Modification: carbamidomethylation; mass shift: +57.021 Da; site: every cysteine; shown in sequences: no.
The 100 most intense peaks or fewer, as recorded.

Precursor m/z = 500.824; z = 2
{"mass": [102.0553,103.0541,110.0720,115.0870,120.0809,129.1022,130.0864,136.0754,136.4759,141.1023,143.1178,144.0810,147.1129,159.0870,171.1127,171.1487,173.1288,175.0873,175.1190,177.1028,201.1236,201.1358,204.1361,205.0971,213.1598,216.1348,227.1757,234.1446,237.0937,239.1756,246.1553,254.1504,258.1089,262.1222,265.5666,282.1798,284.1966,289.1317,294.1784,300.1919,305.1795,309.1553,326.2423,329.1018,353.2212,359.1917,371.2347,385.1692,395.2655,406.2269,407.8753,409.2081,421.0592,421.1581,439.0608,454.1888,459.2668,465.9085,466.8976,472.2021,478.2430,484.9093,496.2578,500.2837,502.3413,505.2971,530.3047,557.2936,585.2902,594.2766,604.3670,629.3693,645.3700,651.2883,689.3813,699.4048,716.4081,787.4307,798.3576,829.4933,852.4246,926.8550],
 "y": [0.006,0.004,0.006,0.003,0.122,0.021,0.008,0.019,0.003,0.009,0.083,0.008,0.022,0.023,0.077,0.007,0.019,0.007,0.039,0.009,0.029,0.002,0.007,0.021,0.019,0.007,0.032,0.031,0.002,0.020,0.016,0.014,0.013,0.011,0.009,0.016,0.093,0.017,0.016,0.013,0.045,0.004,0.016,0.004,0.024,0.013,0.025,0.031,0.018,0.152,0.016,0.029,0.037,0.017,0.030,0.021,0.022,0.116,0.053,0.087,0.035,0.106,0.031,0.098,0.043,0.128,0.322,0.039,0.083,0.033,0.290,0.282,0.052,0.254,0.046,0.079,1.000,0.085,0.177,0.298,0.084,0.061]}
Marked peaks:
y1: 147.1129
y2: 234.1446
y3: 305.1795
y4: 406.2269
y5: 505.2971
y6: 604.3670
b2: 171.1127
b3: 284.1966
y1-H2O: 129.1022
y1-NH3: 130.0864
y2-H2O: 216.1348
a2: 143.1178
Ranked matches:
- GLLLVVTASK, 99%
Molecular formula: C46H85N11O13 | Theoretical neutral mass: 999.6328 Da | Bonds covered: 8 of 9 | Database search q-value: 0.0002 | Residues whose order the peaks leave open: G1-L2
Another precursor seems to contribute: GLLSVGNLRA/2 at m/z 500.30, with y2 246.1553, y5 530.3047, y6 629.3693, y7 716.4081, y8 829.4933

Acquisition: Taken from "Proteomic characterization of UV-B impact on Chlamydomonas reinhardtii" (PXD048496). The sample originates from Chlamydomonas reinhardtii. Recorded for this sample: material: cells, membrane-enriched pellet; treatment: UV-B; time: 16 h; medium: High Salt Medium. The peptides result from digestion with trypsin. What were the spectra measured on? Q Exactive HF.